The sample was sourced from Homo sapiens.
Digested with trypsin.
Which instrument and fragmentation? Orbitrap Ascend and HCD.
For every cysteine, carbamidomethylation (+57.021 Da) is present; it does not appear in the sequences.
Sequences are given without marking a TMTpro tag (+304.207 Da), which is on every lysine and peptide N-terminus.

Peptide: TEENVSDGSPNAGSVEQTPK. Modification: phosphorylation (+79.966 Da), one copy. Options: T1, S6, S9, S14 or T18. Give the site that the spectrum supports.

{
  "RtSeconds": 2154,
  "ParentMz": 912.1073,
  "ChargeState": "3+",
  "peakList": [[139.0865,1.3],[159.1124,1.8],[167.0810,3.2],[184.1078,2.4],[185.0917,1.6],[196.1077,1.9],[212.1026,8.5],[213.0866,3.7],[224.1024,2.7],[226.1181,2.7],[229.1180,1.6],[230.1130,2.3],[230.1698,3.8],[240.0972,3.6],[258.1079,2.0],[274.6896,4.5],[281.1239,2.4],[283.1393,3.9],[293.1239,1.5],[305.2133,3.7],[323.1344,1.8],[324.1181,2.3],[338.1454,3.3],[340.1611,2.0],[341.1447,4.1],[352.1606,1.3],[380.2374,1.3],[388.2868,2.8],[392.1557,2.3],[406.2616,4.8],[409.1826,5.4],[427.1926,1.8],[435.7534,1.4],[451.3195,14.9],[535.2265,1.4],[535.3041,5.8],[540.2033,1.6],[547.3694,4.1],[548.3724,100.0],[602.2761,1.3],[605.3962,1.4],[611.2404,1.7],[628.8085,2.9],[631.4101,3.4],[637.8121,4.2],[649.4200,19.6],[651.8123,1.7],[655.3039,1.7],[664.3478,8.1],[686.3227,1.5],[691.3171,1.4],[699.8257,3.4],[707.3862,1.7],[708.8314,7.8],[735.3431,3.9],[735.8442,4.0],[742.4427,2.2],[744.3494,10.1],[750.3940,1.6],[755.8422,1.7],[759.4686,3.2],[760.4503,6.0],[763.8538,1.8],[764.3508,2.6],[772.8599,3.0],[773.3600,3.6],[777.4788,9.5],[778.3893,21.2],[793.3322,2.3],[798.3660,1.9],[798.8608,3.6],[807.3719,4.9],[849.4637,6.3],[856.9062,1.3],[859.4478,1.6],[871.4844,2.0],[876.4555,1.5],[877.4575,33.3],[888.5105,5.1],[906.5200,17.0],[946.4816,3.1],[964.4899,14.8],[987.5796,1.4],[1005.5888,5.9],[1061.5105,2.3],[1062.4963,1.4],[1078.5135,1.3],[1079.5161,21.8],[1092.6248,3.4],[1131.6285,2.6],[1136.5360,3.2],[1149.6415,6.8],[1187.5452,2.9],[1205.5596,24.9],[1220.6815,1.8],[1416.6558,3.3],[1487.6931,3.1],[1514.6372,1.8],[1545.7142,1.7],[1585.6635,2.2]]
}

b6 at 964.4899, b7 at 1079.5161 and b8 at 1136.5360 can be explained by S9 but not by S6. A fit to y7 at 1092.6248, y8 at 1149.6415 and b12 at 1585.6635 is obtained with S9 and not with S14. Looking at b4 at 778.3893, b5 at 877.4575 and b7 at 1079.5161, the match is with S9, not with T1. The peptide is TEENVSDGS[Phospho]PNAGSVEQTPK, with the modification on S9.

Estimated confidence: very high, 99%
Fragment ions:
184.1078	internal PN-CO
212.1026	internal PN
229.1180	internal VE
230.1130	internal QT
240.0972	internal EQ-H2O
258.1079	internal EQ
274.6896	y2^2
283.1393	internal PNA
305.2133	intact tag
340.1611	internal PNAG
380.2374	y4-H2O^2
406.2616	b1
427.1926	internal PNAGS
451.3195	y1
535.3041	b2
548.3724	y2
631.4101	y3-H2O
649.4200	y3
664.3478	b3
707.3862	y11-H2O^2
750.3940	a4
759.4686	y4-H2O
760.4503	y4-NH3
777.4788	y4
778.3893	b4
849.4637	a5
859.4478	b5-H2O
877.4575	b5
888.5105	y5-H2O
906.5200	y5
946.4816	b6-H2O
964.4899	b6
987.5796	y6-H2O
1005.5888	y6
1061.5105	b7-H2O
1062.4963	b7-NH3
1079.5161	b7
1092.6248	y7
1131.6285	y8-H2O
1136.5360	b8
1149.6415	y8
1205.5596	b9-H3PO4
1220.6815	y9
1416.6558	b11-H3PO4
1487.6931	b12-H3PO4
1514.6372	b11
1585.6635	b12